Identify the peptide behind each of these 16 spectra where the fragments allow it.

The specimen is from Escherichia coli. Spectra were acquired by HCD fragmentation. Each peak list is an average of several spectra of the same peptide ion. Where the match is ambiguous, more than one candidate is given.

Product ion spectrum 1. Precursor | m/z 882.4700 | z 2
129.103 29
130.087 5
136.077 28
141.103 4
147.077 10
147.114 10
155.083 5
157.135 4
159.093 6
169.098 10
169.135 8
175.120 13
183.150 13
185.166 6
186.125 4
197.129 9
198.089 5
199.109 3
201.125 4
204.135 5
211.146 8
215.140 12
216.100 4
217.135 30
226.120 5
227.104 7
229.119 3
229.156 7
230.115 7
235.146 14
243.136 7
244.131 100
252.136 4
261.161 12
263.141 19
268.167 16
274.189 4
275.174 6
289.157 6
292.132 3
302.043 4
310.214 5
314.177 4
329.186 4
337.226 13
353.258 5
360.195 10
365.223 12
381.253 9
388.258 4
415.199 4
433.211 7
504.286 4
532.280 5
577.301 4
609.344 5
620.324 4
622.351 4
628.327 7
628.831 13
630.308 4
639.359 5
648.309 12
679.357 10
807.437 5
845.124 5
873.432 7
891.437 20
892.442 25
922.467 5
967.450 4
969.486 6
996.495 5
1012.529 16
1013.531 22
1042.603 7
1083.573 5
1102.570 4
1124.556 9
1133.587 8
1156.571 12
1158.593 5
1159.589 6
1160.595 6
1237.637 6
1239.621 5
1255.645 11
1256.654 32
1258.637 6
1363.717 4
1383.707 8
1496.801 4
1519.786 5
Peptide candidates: {"APVIVQFSNGGASF[Deamidated]IAGK": 0.99}
Annotation: 129.103: y_1-H2O, 268.167: b_3, 1156.571: y_12, 169.098: b_2, 147.114: y_1, 381.253: b_4, 1383.707: y_14, 275.174: y_3, 922.467: y_10, 130.087: y_1-NH3, 353.258: a_4, 204.135: y_2, 141.103: a_2, 1496.801: y_15, 388.258: y_4, 186.125: y_2-H2O

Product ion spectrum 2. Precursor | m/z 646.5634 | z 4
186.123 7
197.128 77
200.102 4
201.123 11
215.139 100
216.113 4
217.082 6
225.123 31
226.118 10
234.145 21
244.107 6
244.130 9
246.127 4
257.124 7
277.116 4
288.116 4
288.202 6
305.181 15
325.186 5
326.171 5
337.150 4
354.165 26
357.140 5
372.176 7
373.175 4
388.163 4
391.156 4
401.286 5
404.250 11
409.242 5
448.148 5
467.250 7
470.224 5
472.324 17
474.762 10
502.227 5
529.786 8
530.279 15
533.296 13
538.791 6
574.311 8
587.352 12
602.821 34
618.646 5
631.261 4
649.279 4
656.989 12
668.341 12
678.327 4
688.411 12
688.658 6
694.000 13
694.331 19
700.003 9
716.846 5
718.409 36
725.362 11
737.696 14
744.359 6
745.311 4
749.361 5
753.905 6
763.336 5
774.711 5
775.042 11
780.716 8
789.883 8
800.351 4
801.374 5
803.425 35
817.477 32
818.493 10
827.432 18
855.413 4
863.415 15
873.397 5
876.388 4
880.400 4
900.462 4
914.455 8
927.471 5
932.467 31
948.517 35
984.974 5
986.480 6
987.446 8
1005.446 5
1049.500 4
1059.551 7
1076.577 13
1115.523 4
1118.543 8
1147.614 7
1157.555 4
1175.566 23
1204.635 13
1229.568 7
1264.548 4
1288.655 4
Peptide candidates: {"EIELEDKFENMGAQM[Oxidation]VK[Acetyl]EVASK": 0.60}
Annotation: 215.139: a_2, 932.467: y_8-NH3, 225.123: b_2-H2O, 354.165: b_3-H2O, 234.145: y_2, 530.279: y_9-H2O^2+, 305.181: y_3, 533.296: y_5, 404.250: y_4, 1059.551: y_9-H2O, 1229.568: b_10-H2O, 257.124: internal GAQ, 372.176: b_3, 467.250: b_4-H2O, 986.480: b_8-H2O, 716.846: y_13-H2O^2+, 391.156: internal FEN, 1115.523: b_9-H2O, 388.163: internal MGAQ, 373.175: internal EDK

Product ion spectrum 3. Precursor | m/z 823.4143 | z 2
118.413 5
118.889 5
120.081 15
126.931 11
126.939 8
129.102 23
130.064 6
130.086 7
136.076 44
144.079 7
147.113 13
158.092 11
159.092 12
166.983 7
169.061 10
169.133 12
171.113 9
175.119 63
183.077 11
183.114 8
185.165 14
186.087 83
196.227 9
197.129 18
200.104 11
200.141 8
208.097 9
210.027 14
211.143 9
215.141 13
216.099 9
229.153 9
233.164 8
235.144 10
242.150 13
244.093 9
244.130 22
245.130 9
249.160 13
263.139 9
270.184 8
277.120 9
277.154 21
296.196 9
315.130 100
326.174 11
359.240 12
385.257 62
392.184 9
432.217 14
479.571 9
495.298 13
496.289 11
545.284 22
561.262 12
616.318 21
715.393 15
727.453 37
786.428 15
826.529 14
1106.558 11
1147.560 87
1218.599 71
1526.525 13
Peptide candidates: {"NAELAC[Carbamidomethyl]E[Dioxidation]VTLQPLR": 0.99}
Annotation: 315.130: b_3, 1147.560: y_9, 186.087: b_2, 1218.599: y_10, 175.119: y_1, 385.257: y_3, 727.453: y_6, 197.129: internal TL-H2O, 826.529: y_7, 242.150: internal LQ, 215.141: internal TL, 495.298: y_4-H2O, 496.289: y_4-NH3, 158.092: a_2, 169.061: b_2-NH3, 211.143: internal PL

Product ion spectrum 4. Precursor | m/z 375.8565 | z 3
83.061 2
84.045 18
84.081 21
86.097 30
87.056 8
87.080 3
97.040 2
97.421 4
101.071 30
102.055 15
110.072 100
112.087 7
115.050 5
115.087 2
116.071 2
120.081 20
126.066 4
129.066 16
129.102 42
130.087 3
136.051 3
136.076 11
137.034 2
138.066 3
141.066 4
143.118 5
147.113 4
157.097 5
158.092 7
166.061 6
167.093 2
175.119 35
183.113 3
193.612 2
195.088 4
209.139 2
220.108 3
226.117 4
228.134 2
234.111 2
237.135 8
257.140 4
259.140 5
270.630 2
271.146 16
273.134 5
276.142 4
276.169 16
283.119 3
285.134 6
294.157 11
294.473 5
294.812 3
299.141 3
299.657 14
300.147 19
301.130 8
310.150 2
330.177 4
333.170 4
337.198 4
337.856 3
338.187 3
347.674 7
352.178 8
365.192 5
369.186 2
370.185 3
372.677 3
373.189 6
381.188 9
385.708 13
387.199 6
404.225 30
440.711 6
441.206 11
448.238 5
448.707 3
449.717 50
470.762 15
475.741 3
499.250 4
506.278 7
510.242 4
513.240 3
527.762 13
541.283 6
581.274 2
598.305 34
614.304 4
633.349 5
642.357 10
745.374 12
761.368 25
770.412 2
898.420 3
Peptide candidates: {"AGVHF[Oxidation]GHQTR": 0.99}
Annotation: 110.072: Imm-H, 449.717: y_7^2+, 129.102: internal GV-CO, 175.119: y_1, 598.305: y_5, 101.071: a_2, 404.225: y_3, 761.368: y_6, 120.081: Imm-F, 300.147: y_7^3+, 84.045: Imm-Q-NH3, 276.169: y_2, 271.146: y_4^2+, 129.066: b_2, 299.657: y_5^2+, 527.762: y_9^2+, 441.206: y_7-NH3^2+, 294.157: internal GVH, 381.188: y_6^2+, 301.130: internal HF[Oxidation], 352.178: y_9^3+, 237.135: internal VH, 158.092: y_1-NH3, 112.087: Imm-R-NH3, 541.283: y_4, 440.711: y_7-H2O^2+, 387.199: y_3-NH3, 273.134: internal HF[Oxidation]-CO, 365.192: b_4, 259.140: y_2-NH3, 157.097: internal GV, 333.170: y_8^3+, 510.242: b_5-H2O, 499.250: y_8^2+, 337.198: a_4, 195.088: internal GH, 898.420: y_7, 370.185: precursor-NH3^3+, 372.677: y_6-NH3^2+, 193.612: y_3-H2O^2+, 209.139: internal VH-CO, 167.093: internal GH-CO, 581.274: y_5-NH3, 228.134: b_3

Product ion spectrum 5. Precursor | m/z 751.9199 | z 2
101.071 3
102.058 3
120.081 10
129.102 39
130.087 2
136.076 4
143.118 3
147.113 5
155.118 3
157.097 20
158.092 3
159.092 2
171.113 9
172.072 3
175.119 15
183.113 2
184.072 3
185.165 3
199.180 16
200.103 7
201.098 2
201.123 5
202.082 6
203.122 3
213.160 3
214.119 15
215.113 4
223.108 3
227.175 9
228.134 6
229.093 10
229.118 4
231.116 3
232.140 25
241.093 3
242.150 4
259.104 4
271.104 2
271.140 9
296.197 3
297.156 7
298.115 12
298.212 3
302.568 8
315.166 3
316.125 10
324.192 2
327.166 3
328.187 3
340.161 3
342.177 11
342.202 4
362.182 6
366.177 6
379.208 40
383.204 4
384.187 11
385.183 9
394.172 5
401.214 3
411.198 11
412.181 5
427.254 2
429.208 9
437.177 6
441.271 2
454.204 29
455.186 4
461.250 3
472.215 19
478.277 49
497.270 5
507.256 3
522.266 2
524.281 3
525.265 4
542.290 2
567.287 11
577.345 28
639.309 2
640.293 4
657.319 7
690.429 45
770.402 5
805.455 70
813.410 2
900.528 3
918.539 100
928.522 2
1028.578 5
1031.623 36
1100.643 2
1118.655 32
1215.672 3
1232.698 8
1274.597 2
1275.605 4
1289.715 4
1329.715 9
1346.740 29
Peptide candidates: {"[Carbamyl]-LGGNSLLDLVVFGR": 0.99}
Annotation: 918.539: y_8, 805.455: y_7, 478.277: y_4, 690.429: y_6, 379.208: y_3, 129.102: a_1, 1031.623: y_9, 1118.655: y_10, 454.204: b_5-H2O, 1346.740: y_13, 577.345: y_5, 232.140: y_2, 157.097: b_1, 472.215: b_5, 199.180: internal LL-CO, 214.119: b_2, 175.119: y_1, 567.287: b_6-H2O, 120.081: Imm-F, 229.093: internal GGN, 316.125: internal GGNS, 271.140: b_3, 385.183: b_4, 1329.715: y_13-NH3, 227.175: internal LL, 1232.698: y_11, 297.156: internal NSL-H2O, 202.082: internal NS, 362.182: y_3-NH3, 201.123: internal SL, 1289.715: y_12, 259.104: internal GNS, 455.186: b_5-NH3, 215.113: y_2-NH3, 342.202: internal LLD, 229.118: internal LD, 185.165: internal LV-CO, 328.187: internal DLV, 172.072: internal GN, 241.093: internal GNS-H2O, 158.092: y_1-NH3, 213.160: internal LV, 184.072: internal NS-H2O, 900.528: y_8-H2O, 461.250: y_4-NH3, 1215.672: y_11-NH3, 315.166: internal NSL, 441.271: internal LDLV, 813.410: b_8, 183.113: internal SL-H2O, 1100.643: y_10-H2O, 427.254: internal DLVV

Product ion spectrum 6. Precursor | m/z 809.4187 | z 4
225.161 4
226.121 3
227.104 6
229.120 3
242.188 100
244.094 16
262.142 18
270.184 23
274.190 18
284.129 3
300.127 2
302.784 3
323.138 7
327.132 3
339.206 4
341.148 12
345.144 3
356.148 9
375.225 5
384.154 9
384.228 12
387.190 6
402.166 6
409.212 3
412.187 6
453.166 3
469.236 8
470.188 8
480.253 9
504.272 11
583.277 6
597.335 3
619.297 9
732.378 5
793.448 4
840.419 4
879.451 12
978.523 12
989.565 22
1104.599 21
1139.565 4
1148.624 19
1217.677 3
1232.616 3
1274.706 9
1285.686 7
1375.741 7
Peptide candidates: {"[Carbamidomethyl]-LVNPEELKQDAIDAVEQHGIVFIDEIDK": 0.90}
Annotation: 242.188: a_2, 270.184: b_2, 1148.624: y_10, 262.142: y_2, 244.094: internal QD, 879.451: y_7, 384.228: b_3, 978.523: y_8, 341.148: internal NPE, 504.272: y_4, 356.148: internal PEE, 619.297: y_5, 469.236: internal PEEL, 470.188: internal NPEE, 323.138: internal NPE-H2O, 1285.686: y_11, 227.104: internal PE, 732.378: y_6, 375.225: y_3, 229.120: internal ID, 597.335: internal PEELK

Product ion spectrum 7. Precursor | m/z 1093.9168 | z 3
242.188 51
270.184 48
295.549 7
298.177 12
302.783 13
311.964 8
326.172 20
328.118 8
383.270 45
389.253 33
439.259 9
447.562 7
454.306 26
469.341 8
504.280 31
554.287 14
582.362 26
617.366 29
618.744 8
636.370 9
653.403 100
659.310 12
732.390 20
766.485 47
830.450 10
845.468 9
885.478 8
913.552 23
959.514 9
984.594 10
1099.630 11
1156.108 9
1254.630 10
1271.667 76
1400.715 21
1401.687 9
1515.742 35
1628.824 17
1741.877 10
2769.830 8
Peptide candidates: {"[Carboxymethyl]-VLLAQALFADPDILLLDEPTNNLDIDTIR": 0.90}
Annotation: 1271.667: y_11, 1515.742: y_13, 389.253: y_3, 504.280: y_4, 617.366: y_5, 1400.715: y_12, 732.390: y_6, 326.172: internal PDI, 1628.824: y_14, 1254.630: y_11-NH3, 636.370: b_6-H2O, 439.259: internal PDIL, 845.468: y_7, 959.514: y_8, 328.118: internal DPD

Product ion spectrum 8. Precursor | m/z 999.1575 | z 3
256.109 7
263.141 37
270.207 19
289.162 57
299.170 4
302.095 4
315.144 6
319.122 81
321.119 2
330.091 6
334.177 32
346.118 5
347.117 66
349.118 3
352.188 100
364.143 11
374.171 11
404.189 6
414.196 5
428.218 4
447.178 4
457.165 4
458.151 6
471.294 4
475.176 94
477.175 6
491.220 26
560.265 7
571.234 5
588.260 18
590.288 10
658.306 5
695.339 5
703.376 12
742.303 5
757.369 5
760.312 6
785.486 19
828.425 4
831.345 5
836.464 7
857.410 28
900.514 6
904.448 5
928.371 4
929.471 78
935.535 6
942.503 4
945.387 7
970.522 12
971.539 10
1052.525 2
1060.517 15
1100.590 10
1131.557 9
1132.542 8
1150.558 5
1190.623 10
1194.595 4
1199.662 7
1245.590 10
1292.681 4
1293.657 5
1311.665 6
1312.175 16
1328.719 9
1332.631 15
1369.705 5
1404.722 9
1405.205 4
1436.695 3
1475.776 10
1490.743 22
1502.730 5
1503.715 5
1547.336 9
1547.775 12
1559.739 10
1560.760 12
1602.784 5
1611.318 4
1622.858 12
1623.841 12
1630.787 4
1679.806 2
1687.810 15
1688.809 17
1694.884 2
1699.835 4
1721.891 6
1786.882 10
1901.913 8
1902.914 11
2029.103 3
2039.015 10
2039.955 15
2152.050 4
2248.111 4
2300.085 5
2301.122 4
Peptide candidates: {"GDANPILFIH[Oxidation]DVGAGGLSNAMPELVSDGGR": 0.90, "GDANP[Oxidation]ILFIHDVGAGGLSNAMPELVSDGGR": 0.10}
The site of the modification is ambiguous.
Annotation, taking the likeliest candidate: 352.188: y_7^2+, 929.471: y_9, 289.162: y_3, 491.220: y_5, 1688.809: y_18 isotope, 1060.517: y_10, 1332.631: y_13, 1687.810: y_18, 1560.760: y_16 isotope, 703.376: y_7, 1902.914: y_20 isotope, 590.288: y_6, 1559.739: y_16, 1245.590: y_12, 1786.882: y_19, 1131.557: y_11, 1132.542: y_11 isotope, 1901.913: y_20, 404.189: y_4, 658.306: y_13-NH3^2+, 1502.730: y_15, 1503.715: y_15 isotope, 828.425: b_8, 1630.787: y_17, 1194.595: b_24-H2O^2+, 471.294: internal PILF, 299.170: internal AGGL, 1436.695: b_14

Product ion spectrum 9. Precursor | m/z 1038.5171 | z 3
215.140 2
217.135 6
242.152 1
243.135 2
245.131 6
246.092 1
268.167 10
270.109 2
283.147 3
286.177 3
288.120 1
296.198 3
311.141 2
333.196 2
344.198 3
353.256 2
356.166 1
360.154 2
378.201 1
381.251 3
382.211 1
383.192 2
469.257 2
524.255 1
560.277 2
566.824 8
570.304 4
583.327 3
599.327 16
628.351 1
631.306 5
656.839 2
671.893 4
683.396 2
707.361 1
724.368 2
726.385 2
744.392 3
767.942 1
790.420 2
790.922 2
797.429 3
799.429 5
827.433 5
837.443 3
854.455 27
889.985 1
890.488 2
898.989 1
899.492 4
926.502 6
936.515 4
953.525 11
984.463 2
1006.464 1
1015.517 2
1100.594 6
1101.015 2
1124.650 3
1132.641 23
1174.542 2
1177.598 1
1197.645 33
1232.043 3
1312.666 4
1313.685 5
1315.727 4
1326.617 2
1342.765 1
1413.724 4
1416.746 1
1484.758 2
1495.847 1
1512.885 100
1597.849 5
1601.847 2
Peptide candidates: {"HASDDEPFSALAFKIATDPFVGNLTFFR": 0.90}
Annotation: 1197.645: y_10, 854.455: y_7, 599.327: y_10^2+, 953.525: y_8, 268.167: internal IAT-H2O, 1100.594: y_9, 1313.685: y_11 isotope, 1597.849: y_14, 799.429: y_14^2+, 1413.724: y_12, 570.304: y_4, 1312.666: y_11, 797.429: y_6, 286.177: internal IAT, 344.198: internal PFV, 790.922: y_14-H2O^2+ isotope, 469.257: y_3, 270.109: internal ATD-H2O, 683.396: y_5, 1484.758: y_13, 790.420: y_14-H2O^2+, 360.154: internal DPF, 656.839: y_11^2+, 333.196: y_5-H2O^2+, 707.361: y_12^2+, 628.351: internal PFVGNL, 288.120: internal ATD

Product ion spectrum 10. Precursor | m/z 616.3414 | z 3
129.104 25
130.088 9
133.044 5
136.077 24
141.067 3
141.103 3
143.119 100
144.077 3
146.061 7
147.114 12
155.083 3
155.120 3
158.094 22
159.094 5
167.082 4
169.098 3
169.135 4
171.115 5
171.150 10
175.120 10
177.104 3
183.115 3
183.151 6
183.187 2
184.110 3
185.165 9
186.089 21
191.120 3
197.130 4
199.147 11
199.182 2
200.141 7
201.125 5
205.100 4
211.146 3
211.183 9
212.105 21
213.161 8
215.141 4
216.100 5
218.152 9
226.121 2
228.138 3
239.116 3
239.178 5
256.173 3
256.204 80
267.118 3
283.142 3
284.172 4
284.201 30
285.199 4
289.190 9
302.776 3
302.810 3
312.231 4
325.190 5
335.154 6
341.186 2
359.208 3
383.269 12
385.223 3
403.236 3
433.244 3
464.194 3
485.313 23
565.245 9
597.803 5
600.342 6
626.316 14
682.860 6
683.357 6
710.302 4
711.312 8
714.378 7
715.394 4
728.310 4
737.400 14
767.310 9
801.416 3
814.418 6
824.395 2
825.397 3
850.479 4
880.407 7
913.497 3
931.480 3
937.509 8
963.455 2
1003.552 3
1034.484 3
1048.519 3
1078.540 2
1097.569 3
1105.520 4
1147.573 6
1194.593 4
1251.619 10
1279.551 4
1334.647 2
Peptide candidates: {"[Carboxymethyl]-LLVVIGPC[Carbamidomethyl]SIHDPVAAK": 0.99}
Annotation: 129.104: y_1-H2O, 485.313: y_5, 737.400: y_7, 626.316: y_12^2+, 147.114: y_1, 1251.619: y_12, 218.152: y_2, 130.088: y_1-NH3, 289.190: y_3, 937.509: y_9, 200.141: y_2-H2O, 600.342: y_6, 683.357: y_13^2+ isotope, 682.860: y_13^2+, 133.044: Imm-C(cam), 201.125: y_2-NH3, 597.803: y_11^2+, 1194.593: y_11, 850.479: y_8

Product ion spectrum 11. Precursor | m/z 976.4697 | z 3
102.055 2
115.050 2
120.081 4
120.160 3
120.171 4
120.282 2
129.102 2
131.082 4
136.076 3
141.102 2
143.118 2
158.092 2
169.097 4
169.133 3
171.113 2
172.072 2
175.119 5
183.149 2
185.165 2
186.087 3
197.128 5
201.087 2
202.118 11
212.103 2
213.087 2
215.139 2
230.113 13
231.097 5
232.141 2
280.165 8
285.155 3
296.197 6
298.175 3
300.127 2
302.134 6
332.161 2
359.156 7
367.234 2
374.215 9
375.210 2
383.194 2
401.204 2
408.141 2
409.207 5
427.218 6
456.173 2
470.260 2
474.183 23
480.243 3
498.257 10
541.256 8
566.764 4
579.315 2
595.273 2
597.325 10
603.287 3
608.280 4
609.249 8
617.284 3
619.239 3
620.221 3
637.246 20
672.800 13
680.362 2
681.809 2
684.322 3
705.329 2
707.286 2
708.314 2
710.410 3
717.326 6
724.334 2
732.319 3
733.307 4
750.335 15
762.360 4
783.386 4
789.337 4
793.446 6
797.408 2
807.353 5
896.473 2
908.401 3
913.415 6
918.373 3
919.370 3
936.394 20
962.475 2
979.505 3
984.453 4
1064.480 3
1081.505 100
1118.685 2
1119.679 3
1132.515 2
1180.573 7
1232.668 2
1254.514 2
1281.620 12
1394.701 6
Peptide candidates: {"[Carboxymethyl]-TAEDYLGEPVTEAVITVPAYFNDAQR": 0.90}
Annotation: 1081.505: y_9, 1281.620: y_11, 498.257: internal PVTEA, 597.325: internal PVTEAV, 374.215: y_3, 280.165: internal PVT-H2O, 541.256: y_9^2+, 1180.573: y_10, 913.415: y_7, 427.218: internal EPVT, 1394.701: y_12, 302.134: internal TEA, 231.097: b_2, 175.119: y_1, 120.081: Imm-F, 733.307: b_6-H2O, 984.453: y_8, 298.175: internal PVT, 1064.480: y_9-NH3, 919.370: b_8-H2O, 136.076: Imm-Y, 603.287: y_5, 620.221: b_5-H2O, 383.194: internal GEPV, 408.141: internal EDY, 213.087: b_2-H2O, 401.204: internal VTEA, 158.092: y_1-NH3, 332.161: internal PAY, 102.055: Imm-E

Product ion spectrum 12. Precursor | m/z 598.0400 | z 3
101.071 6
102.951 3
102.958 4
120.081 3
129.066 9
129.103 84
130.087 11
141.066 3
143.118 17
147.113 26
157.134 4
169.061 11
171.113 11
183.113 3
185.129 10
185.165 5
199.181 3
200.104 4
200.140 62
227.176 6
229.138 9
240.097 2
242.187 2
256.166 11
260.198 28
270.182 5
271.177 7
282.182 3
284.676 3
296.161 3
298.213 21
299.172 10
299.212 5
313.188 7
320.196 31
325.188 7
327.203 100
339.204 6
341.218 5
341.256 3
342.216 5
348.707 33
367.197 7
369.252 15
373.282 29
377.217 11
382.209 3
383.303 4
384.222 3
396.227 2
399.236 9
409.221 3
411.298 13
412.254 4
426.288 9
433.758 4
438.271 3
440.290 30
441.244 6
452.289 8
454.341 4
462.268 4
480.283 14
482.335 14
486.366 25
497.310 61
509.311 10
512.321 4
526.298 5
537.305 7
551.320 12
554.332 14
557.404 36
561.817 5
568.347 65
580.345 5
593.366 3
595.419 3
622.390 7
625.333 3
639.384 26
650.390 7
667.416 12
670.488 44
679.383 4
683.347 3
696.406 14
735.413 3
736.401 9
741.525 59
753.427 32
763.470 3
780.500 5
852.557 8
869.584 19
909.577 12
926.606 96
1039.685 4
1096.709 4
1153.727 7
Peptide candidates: {"[Carbamidomethyl]-VAVLGAAGGIGQALALLLK": 0.99}
Annotation: 327.203: b_3, 926.606: y_9, 129.103: a_1, 568.347: b_6, 200.140: a_2, 497.310: b_5, 741.525: y_7, 670.488: y_6, 557.404: y_5, 753.427: b_9, 440.290: b_4, 373.282: y_3, 260.198: y_2, 639.384: b_7, 147.113: y_1, 486.366: y_4, 298.213: internal LAL, 869.584: y_8, 143.118: internal AV-CO, 369.252: internal ALAL, 696.406: b_8, 411.298: internal LALL, 909.577: y_9-NH3, 130.087: y_1-NH3, 256.166: internal ALA, 171.113: internal AV, 299.172: internal IGQ, 185.129: internal AL, 129.066: internal GA, 852.557: y_8-NH3, 1153.727: y_12, 313.188: internal QAL, 227.176: internal LL, 101.071: Imm-Q, 270.182: internal VLG, 341.218: internal AVLG, 299.212: internal LAL isotope, 157.134: internal AL-CO, 1039.685: y_10, 1096.709: y_11, 200.104: internal QA, 735.413: b_9-H2O, 199.181: internal LL-CO, 384.222: internal QALA, 242.187: y_2-H2O

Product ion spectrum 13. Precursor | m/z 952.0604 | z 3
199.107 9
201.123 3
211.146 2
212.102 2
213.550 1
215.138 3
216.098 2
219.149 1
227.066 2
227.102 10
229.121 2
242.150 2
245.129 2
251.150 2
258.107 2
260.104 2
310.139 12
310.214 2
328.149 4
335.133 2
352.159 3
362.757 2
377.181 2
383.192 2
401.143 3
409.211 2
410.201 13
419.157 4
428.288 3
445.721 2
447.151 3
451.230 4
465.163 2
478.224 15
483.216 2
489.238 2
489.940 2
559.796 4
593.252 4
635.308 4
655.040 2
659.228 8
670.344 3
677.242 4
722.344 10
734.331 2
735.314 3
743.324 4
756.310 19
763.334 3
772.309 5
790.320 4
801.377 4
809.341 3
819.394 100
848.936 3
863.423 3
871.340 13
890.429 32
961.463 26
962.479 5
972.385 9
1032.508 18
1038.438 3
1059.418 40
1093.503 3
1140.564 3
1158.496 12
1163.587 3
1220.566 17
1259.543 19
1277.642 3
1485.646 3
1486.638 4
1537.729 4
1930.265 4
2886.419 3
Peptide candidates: {"EDGYETIMVNCNPETVSTDYDTSDR": 0.99}
Annotation: 1059.418: y_9, 756.310: y_6, 1259.543: y_11, 478.224: y_4, 871.340: y_7, 1158.496: y_10, 310.139: internal PET-H2O, 972.385: y_8, 677.242: b_6-H2O, 790.320: b_7-H2O, 743.324: y_13^2+, 328.149: internal PET, 1486.638: y_13 isotope, 593.252: y_5, 1038.438: b_9, 1485.646: y_13, 447.151: b_4-H2O, 465.163: b_4, 734.331: y_13-H2O^2+, 227.066: b_2-H2O, 377.181: y_3

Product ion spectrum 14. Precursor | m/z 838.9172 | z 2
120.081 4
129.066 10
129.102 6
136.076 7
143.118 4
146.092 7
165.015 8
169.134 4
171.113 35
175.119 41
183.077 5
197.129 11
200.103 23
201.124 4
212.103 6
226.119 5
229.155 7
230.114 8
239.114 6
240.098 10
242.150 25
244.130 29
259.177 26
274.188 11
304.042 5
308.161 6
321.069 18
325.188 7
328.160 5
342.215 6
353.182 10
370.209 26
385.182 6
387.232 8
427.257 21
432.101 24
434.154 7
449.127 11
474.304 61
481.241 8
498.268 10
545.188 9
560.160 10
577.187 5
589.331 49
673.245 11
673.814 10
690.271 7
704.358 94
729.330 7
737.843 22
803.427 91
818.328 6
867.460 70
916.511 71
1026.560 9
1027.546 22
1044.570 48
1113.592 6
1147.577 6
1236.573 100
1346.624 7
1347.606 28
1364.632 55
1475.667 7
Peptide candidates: {"LGAQQC[Dioxidation]QLVDDSLVR": 0.99}
Annotation: 704.358: y_6, 803.427: y_7, 916.511: y_8, 474.304: y_4, 589.331: y_5, 1044.570: y_9, 175.119: y_1, 171.113: b_2, 370.209: b_4, 242.150: b_3, 200.103: internal AQ, 1027.546: y_9-NH3, 274.188: y_2, 498.268: b_5, 129.066: internal GA, 353.182: b_4-NH3, 1026.560: y_9-H2O, 481.241: b_5-NH3, 385.182: internal GAQQ, 342.215: a_4, 328.160: internal AQQ, 201.124: internal SL, 143.118: a_2

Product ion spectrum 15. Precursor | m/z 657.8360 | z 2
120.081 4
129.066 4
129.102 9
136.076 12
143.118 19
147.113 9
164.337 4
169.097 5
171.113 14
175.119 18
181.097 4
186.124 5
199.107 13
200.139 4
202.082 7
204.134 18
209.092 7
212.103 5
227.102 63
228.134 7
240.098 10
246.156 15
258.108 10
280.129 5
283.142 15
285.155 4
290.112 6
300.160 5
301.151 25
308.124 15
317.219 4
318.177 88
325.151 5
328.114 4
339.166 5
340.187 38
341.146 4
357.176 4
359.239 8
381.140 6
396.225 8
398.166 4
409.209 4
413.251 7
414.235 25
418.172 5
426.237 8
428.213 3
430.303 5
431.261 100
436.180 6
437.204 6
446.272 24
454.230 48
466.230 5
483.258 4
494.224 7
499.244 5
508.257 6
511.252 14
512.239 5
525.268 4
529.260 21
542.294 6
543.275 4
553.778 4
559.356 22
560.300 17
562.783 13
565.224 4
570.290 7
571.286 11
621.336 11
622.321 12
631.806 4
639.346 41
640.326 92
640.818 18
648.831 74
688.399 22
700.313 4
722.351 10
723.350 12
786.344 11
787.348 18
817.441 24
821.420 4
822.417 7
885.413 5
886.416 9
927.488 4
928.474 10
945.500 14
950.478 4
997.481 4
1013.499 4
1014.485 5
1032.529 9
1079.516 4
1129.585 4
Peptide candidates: {"[Carbamidomethyl]-QPSQEELSIAR": 0.99}
Annotation: 648.831: precursor-H2O^2+, 446.272: y_4, 817.441: y_7, 559.356: y_5, 688.399: y_6, 175.119: y_1, 283.142: b_2, 246.156: y_2, 945.500: y_8, 928.474: y_8-NH3, 1032.529: y_9, 359.239: y_3, 508.257: y_9-NH3^2+, 1129.585: y_10, 927.488: y_8-H2O

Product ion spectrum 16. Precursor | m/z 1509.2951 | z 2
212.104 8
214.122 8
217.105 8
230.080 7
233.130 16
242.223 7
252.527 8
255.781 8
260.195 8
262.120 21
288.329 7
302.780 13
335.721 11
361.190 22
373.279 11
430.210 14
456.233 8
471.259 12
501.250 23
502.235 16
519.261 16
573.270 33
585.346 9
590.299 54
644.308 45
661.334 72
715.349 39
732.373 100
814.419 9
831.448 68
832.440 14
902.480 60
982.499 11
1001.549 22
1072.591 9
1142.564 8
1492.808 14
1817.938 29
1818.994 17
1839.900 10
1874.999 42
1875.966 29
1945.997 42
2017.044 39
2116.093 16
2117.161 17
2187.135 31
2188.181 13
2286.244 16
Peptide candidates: {"[Carbamidomethyl]-FGVSAAAAVAVAAGPVEAAEEKTEFDVILK": 0.99}
Annotation: 732.373: b_8, 661.334: b_7, 831.448: b_9, 902.480: b_10, 590.299: b_6, 1874.999: y_17, 1945.997: y_18, 2017.044: y_19, 2187.135: y_21, 1817.938: y_16, 501.250: b_5-H2O, 1001.549: b_11, 361.190: b_3, 262.120: b_2, 519.261: b_5, 2286.244: y_22, 2116.093: y_20, 430.210: b_4-H2O, 832.440: b_9 isotope, 1492.808: y_13, 373.279: y_3, 1072.591: b_12, 1142.564: b_24^2+, 260.195: y_2, 214.122: internal AAA